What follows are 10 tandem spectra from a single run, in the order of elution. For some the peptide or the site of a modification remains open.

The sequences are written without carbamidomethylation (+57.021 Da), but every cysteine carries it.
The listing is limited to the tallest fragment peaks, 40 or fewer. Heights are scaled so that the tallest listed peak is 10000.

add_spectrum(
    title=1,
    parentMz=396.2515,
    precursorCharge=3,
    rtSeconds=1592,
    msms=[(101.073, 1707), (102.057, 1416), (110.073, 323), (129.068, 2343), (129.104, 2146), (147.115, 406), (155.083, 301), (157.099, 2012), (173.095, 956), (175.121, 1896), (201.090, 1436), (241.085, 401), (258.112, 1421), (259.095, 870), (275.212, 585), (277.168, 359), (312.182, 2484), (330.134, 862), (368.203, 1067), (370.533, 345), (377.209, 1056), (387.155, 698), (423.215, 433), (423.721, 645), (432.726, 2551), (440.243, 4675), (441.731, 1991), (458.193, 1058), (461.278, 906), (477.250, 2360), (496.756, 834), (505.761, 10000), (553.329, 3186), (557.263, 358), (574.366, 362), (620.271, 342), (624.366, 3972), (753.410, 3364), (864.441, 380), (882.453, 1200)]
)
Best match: LKEQIIADKK at M+1
Posterior probability: 60%
Alternatives: other (confidence 40%)
Fragment ions:
mz,ion
461.278,y4
275.212,y2
147.115,y1
574.366,y5

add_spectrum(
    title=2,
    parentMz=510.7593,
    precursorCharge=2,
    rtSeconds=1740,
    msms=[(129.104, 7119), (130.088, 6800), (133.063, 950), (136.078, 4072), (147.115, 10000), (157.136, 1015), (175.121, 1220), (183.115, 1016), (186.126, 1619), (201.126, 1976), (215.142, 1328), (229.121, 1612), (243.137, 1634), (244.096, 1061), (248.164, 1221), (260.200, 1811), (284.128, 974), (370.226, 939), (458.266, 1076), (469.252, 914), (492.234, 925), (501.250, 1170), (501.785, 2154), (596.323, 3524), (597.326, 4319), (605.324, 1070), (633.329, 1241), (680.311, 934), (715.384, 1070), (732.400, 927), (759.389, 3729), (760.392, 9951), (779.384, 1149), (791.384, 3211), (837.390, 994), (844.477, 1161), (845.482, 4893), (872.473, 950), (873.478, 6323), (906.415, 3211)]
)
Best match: IDGEIDETK at M+1
Posterior probability: 99%
Bond coverage: 6 of 8
Fragment ions:
mz,ion
147.115,y1
129.104,y1-H2O
130.088,y1-NH3
791.384,y7
906.415,y8
201.126,a2
229.121,b2
248.164,y2
501.250,parent-H2O^2+
605.324,y5
492.234,y4

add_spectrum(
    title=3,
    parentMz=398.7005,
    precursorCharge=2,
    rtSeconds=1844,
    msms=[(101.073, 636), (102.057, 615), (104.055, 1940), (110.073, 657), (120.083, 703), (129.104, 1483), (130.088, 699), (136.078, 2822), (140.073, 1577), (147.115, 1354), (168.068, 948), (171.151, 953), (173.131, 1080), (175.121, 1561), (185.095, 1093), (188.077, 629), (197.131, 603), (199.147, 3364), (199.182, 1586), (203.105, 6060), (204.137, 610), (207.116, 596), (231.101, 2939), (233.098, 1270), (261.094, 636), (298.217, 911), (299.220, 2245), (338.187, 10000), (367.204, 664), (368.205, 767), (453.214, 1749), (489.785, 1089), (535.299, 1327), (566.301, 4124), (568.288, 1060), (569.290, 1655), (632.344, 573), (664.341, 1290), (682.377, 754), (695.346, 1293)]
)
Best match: MEMTGVK at M+1
Posterior probability: 50%
Alternatives: other (confidence 50%)
Fragment ions:
mz,ion
104.055,imm M
147.115,y1
535.299,y5
664.341,y6
233.098,a2
130.088,y1-NH3
261.094,b2

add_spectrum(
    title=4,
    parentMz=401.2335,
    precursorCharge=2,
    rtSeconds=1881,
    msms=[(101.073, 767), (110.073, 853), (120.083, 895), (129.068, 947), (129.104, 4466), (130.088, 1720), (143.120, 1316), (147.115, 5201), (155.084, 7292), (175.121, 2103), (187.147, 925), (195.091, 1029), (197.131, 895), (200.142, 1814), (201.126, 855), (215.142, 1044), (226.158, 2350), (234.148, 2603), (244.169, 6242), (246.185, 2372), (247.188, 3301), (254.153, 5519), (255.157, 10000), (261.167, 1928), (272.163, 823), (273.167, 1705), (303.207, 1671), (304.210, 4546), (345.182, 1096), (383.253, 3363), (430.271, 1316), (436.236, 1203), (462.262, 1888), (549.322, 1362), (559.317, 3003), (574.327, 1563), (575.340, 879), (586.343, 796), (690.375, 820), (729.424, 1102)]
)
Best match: AGIESVPK at M+1
Posterior probability: 90%
Bond coverage: 6 of 7
Fragment ions:
mz,ion
244.169,y2
147.115,y1
129.104,y1-H2O
559.317,y5
226.158,y2-H2O
130.088,y1-NH3
430.271,y4
729.424,y7
129.068,b2
101.073,a2

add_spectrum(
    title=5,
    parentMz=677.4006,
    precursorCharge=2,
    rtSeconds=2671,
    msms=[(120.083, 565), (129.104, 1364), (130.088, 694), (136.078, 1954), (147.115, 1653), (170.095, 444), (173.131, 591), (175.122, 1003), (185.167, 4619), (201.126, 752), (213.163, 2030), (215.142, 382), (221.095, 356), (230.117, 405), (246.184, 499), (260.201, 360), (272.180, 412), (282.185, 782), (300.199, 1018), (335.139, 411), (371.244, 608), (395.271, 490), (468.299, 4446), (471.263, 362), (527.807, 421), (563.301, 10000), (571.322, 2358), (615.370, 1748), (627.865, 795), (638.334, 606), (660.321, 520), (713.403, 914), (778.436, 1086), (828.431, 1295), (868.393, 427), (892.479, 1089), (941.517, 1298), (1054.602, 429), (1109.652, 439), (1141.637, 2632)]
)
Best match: VISLLDHQTSLK
Posterior probability: 99%
Bond coverage: 8 of 11
Fragment ions:
mz,ion
185.167,a2
1141.637,y10
571.322,y10^2+
213.163,b2
147.115,y1
129.104,y1-H2O
941.517,y8
828.431,y7
300.199,b3
713.403,y6
627.865,y11^2+
282.185,b3-H2O
201.126,int IS
130.088,y1-NH3
173.131,int IS-CO
395.271,b4-H2O
1054.602,y9
527.807,y9^2+
230.117,int QT
471.263,y8^2+
260.201,y2

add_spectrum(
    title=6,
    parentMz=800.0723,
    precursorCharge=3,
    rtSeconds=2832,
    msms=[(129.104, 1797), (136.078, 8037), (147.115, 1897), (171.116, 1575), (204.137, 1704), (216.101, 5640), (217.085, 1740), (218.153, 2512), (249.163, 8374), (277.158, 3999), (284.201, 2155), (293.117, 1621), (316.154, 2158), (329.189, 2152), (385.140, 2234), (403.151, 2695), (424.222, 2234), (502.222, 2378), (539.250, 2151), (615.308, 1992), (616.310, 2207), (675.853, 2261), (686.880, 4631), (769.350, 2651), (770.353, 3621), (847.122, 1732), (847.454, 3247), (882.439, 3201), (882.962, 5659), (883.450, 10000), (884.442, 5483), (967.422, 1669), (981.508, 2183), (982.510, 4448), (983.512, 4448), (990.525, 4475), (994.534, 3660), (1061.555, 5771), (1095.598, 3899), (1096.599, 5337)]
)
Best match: IYENNPVEAW[Oxidation]VNHDQLLEAK
Posterior probability: 25%
Alternatives: IYENNPVEAWVNH[Oxidation]DQLLEAK (confidence 5%); other (confidence 70%)
The peaks do not settle the modification site.
Fragment ions for the first candidate:
mz,ion
249.163,a2
136.078,imm Y
882.962,y15^2+
277.158,b2
218.153,y2
502.222,b4-H2O
675.853,y11-H2O^2+
147.115,y1

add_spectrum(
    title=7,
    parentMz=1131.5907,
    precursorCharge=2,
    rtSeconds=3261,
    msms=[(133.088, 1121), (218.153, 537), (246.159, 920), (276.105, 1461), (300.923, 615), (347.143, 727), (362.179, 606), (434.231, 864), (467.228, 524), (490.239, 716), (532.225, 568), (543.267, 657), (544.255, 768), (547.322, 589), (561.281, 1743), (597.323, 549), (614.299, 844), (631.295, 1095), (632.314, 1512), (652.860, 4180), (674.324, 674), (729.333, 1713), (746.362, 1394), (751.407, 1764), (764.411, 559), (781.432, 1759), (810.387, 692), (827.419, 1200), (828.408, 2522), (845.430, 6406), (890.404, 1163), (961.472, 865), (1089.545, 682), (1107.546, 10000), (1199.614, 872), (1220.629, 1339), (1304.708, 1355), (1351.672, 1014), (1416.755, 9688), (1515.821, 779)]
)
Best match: TLM[Oxidation]QAANVPVIPGSDGFITDAK at M+1
Posterior probability: 99%
Bond coverage: 11 of 21 | Organism: Carnobacterium divergens
Fragment ions:
mz,ion
1107.546,y11
1416.755,y14
845.430,b8
828.408,b8-NH3
751.407,y7
781.432,b8-CH4SO
561.281,b5
729.333,b7-NH3
632.314,b6
276.105,int M[Oxidation]Q
746.362,b7
1220.629,y12
827.419,b8-H2O
434.231,y4
614.299,b6-H2O
1515.821,y15
544.255,b5-NH3
347.143,int M[Oxidation]QA
490.239,b4
1089.545,y11-H2O
543.267,b5-H2O
362.179,b3
218.153,y2

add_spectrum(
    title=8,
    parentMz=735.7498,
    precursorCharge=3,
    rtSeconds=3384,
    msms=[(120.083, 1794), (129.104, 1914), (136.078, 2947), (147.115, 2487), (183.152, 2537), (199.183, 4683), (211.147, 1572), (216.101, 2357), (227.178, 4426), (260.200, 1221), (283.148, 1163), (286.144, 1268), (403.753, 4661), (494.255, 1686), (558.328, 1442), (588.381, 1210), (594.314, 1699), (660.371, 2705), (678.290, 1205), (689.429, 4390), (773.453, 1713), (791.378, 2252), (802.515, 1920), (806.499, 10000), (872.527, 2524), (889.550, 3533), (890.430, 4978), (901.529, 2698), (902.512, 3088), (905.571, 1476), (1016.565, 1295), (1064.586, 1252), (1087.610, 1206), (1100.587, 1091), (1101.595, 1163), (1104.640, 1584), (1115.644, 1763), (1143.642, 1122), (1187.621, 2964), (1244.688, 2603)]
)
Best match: YFTEHIVPISQSITTNLIK at M+1
Posterior probability: 99%
Bond coverage: 11 of 18
Fragment ions:
mz,ion
199.183,int LI-CO
227.178,int LI
689.429,y6
889.550,y8
1187.621,b10
136.078,imm Y
183.152,int PI-CO
872.527,y8-NH3
147.115,y1
216.101,int SQ
791.378,b6
802.515,y7
129.104,y1-H2O
120.083,imm F
594.314,b10^2+
494.255,b8^2+
1104.640,y10
211.147,int PI
260.200,y2
588.381,y5
1087.610,y10-NH3
678.290,b5
283.148,a2
1101.595,b9 13C
1100.587,b9

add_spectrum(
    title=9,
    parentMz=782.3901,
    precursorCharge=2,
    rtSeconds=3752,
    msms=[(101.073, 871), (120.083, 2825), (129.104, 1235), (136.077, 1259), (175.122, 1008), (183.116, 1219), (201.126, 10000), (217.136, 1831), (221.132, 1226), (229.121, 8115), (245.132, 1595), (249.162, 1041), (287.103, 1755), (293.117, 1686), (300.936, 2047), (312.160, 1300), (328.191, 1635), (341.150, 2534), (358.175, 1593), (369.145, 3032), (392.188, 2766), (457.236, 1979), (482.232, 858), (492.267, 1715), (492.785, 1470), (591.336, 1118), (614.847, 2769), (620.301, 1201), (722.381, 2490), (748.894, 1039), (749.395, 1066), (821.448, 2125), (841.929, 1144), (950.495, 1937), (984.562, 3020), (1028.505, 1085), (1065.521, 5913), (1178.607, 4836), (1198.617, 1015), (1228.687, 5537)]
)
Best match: NN[Deamidated]GVIDEVMVSVMR
Posterior probability: 98%
Bond coverage: 9 of 13 | Organism: Carnobacterium divergens
Fragment ions:
mz,ion
1065.521,y9
1178.607,y10
369.145,b4-NH3
722.381,y6
821.448,y7
457.236,int VIDE
950.495,y8
287.103,b3
492.267,y4
328.191,int VID
591.336,y5
175.122,y1
482.232,b5-NH3

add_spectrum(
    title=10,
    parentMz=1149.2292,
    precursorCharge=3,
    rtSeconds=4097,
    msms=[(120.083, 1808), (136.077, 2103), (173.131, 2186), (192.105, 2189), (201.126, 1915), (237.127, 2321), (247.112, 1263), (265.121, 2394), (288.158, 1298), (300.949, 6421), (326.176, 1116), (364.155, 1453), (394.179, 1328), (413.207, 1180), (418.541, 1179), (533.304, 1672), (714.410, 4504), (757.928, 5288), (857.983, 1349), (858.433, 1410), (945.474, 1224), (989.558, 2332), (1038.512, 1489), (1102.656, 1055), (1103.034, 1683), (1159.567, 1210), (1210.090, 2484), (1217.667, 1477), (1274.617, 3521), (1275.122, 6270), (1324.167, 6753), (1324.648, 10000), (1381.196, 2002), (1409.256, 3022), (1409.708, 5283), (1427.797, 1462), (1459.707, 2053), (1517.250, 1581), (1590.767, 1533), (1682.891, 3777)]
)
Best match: YTFDTGIVETIEWYQNNEAWWRPLQER at M+1
Posterior probability: 90%
Bond coverage: 10 of 26 | Organism: Carnobacterium divergens
Fragment ions:
mz,ion
1324.167,y20^2+
1275.122,y19^2+ 13C
1274.617,y19^2+
1210.090,y18^2+
265.121,b2
237.127,a2
136.077,imm Y
1459.707,y23^2+
120.083,imm F
1103.034,y16^2+
1517.250,y24^2+
1590.767,y25^2+
1038.512,y15^2+
364.155,int TFD
394.179,b3-H2O
247.112,b2-H2O
945.474,y14^2+
1159.567,y17^2+

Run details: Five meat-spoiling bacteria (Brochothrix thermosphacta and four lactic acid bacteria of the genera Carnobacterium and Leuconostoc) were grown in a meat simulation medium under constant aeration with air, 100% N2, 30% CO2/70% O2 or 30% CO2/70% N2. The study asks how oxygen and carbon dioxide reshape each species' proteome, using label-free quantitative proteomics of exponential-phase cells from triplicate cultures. Sample conditions: material: bacterial cells; medium: meat simulation medium; time: exponential growth phase. The proteins underwent trypsin digestion. Data were collected with HCD fragmentation on Q Exactive HF-X.